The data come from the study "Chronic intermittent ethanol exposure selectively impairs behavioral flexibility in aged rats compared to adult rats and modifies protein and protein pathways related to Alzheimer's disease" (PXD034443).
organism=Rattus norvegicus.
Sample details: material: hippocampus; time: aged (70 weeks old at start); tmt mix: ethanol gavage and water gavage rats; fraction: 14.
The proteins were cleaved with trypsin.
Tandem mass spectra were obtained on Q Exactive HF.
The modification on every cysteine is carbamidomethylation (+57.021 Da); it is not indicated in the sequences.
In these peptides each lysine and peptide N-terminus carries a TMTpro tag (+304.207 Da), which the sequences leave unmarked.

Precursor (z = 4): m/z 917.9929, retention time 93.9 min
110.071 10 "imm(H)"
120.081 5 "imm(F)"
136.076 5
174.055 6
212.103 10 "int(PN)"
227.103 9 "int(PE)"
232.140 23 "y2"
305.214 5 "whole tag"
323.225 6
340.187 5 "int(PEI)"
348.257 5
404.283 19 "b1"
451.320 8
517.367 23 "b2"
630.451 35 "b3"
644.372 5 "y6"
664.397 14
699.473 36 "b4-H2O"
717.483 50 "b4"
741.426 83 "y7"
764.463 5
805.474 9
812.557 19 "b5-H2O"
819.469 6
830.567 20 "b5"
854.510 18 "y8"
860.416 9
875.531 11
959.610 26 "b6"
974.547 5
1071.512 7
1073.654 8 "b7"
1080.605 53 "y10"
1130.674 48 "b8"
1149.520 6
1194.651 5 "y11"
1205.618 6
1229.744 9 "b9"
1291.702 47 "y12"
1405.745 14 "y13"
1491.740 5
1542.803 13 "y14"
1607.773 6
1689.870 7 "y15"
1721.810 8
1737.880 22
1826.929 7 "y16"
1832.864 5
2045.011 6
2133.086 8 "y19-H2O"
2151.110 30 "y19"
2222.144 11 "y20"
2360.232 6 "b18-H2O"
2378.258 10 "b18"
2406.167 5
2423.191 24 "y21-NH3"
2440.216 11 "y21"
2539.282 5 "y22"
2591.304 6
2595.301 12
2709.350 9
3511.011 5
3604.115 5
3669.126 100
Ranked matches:
1. VLLSLENGVW[Dioxidation]APNLHFHNPNPEIPALLDGR | 90%
Mods: dioxidation on W10
Chemical formula: C161[13C]7H259N43[15N]2O47
Monoisotopic mass: 3667.9436 Da
Intensity explained: 70%
Taxon: Rattus norvegicus
Neutral mass: 3667.942 Da
Order taken from the database: P12-L14, P21-E22, A25-D28, G29-R30